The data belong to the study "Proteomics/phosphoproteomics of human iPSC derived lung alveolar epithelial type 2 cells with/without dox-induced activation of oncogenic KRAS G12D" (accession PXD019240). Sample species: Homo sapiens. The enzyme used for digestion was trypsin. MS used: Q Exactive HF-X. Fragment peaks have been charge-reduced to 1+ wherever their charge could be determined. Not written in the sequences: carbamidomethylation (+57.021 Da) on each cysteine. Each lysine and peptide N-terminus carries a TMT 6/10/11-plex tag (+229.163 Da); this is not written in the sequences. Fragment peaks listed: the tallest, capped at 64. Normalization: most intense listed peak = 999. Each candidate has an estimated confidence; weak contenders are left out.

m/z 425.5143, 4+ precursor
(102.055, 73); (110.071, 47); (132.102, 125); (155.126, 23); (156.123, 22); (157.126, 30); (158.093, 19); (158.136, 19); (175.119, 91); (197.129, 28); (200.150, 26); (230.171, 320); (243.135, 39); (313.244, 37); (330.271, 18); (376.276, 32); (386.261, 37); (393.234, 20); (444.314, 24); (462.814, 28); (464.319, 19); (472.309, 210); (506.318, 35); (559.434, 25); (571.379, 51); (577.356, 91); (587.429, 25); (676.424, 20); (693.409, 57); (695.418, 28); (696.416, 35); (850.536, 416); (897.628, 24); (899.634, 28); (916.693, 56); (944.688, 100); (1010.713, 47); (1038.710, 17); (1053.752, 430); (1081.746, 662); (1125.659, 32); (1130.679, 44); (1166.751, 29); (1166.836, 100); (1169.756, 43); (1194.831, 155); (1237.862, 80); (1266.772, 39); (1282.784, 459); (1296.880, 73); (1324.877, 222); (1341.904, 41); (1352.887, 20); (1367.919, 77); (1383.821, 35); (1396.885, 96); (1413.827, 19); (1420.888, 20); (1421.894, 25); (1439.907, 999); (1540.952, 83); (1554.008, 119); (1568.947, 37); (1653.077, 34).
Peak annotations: 132.102 -> y1 +L, 587.429 -> b1 +K, 944.688 -> b2 +K, 1081.746 -> b3 +H, 1194.831 -> b4 +L, 243.135 -> y2-H2O, 1420.888 -> b6-H2O, 559.434 -> a1, 916.693 -> a2, 1053.752 -> a3, 1166.836 -> a4, 102.055 -> immonium E, 110.071 -> immonium H, 230.171 -> cleaved tag, 1421.894 -> b6-H2O+i
Candidate: KKHLEDEL, 98%
Chemical formula: C68[13C]12H134N15[15N]3O21 | Monoisotopic mass: 1698.0285 Da | Matched intensity: 35% | Backbone bonds with an ion: 5 of 7 | Observed mass: 1698.028 Da | Order not fixed by the main ion series: E5-E7